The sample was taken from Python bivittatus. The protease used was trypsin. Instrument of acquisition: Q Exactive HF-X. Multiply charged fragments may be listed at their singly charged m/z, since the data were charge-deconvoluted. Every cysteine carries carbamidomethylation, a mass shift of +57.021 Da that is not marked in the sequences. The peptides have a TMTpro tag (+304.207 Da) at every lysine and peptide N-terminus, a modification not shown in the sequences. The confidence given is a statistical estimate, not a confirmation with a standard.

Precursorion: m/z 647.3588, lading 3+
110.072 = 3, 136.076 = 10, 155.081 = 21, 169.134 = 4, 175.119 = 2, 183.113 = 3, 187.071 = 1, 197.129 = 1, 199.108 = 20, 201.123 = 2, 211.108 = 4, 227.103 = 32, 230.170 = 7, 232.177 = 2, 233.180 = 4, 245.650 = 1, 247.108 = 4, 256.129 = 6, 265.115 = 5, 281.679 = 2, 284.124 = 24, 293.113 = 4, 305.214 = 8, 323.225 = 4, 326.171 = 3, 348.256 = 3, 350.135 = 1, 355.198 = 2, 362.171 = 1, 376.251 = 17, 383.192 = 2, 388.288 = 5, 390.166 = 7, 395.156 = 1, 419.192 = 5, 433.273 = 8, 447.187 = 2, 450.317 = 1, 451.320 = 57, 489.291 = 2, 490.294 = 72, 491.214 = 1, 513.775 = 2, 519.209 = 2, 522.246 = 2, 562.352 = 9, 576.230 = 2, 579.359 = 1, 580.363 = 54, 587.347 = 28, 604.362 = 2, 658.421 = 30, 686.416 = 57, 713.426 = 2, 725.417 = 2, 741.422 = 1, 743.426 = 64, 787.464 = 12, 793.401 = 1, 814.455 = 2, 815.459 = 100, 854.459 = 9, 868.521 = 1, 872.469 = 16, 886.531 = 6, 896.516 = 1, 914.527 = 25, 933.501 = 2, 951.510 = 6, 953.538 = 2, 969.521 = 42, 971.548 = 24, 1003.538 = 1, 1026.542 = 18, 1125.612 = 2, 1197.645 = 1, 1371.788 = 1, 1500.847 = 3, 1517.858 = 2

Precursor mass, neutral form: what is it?
It comes to 1939.055 Da, via (m/z − 1.00728) × 3.

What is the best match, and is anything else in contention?
1) AGGPVEVGPEYEK, probability 0.99

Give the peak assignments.
- b6+, 815.46
- b3+, 490.29
- y3+, 743.43
- b5+, 686.42
- y1+, 451.32
- y2+, 580.36
- y5+, 969.52
- int. PE, 227.10
- a5+, 658.42
- b4+, 587.35
- b7+, 914.53
- b8+, 971.55
- int. GPE, 284.12
- int. GP, 155.08
- int. PE-CO, 199.11
- y6+, 1026.54
- b1+, 376.25
- y4+, 872.47
- a6+, 787.46
- imm Y, 136.08
- y2-H2O+, 562.35
- y4-H2O+, 854.46
- b2+, 433.27
- tag ion, 305.21
- int. PEY, 390.17
- y5-H2O+, 951.51
- a7+, 886.53
- int. EY, 293.11
- int. PV-CO, 169.13
- int. PVE, 326.17
- a1+, 348.26
- y7+, 1125.61
- int. PEYE, 519.21
- int. GPEY, 447.19
- int. GPVE, 383.19
- y2-H2O++, 281.68
- b8-H2O+, 953.54
- y3-H2O+, 725.42
- y6++, 513.78
- b7-H2O+, 896.52
- b10+, 1197.65
- int. PV, 197.13

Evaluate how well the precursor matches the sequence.
-0.1 ppm, based on a calculated m/z of 647.3589.

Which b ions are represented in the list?
b1, b2, b3, b4, b5, b6, b7, b8 and b10.

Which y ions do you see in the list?
y1, y2, y3, y4, y5, y6 and y7.

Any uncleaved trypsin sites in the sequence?
None present.